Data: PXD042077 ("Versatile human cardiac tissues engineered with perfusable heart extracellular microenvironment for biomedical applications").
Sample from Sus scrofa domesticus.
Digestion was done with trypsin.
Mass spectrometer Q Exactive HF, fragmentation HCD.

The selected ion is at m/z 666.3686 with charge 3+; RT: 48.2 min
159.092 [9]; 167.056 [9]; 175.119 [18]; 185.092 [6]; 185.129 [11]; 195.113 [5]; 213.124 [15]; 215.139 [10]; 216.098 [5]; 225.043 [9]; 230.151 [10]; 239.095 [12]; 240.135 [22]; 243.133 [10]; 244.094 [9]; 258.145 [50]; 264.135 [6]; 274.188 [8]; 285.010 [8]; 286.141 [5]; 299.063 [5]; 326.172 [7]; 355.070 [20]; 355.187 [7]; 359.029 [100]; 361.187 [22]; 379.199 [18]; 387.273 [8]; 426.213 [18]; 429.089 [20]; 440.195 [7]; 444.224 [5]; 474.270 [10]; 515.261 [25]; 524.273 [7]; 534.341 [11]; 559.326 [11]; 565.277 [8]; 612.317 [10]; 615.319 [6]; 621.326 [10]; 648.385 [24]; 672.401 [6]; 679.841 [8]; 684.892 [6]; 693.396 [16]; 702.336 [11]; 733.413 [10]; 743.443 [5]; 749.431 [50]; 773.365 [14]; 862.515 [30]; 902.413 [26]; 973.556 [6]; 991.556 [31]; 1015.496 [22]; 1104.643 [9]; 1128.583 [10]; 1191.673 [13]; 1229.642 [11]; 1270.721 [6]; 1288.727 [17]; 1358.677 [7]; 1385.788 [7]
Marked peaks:
* 175.119 = y1 +R
* 274.188 = y2 +V
* 387.273 = y3 +L
* 534.341 = y4 +F
* 648.385 = y5 +N
* 749.431 = y6 +T
* 862.515 = y7 +L
* 991.556 = y8 +E
* 1104.643 = y9 +I
* 1191.673 = y10 +S
* 1288.727 = y11 +P
* 1385.788 = y12 +P
* 693.396 = y12^2+
* 258.145 = b2 +(+57.02)-VT
* 444.224 = b3 +W
* 515.261 = b4 +A
* 612.317 = b5 +P
* 973.556 = y8-18
* 1270.721 = y11-18
* 733.413 = y13-17^2+
* 240.135 = b2-18
* 426.213 = b3-18
* 230.151 = a2
* 185.092 = int PS
* 195.113 = int PP
* 215.139 = int LT
* 216.098 = int TN
* 243.133 = int IE
* 379.199 = int PPPS
* 474.270 = int NFLV
* 524.273 = int PPSIE
* 621.326 = int PPPSIE
* 159.092 = W immonium
Best candidate: (+57.02)-VTWAPPPSIELTNFLVR, 0.70; else other, 0.30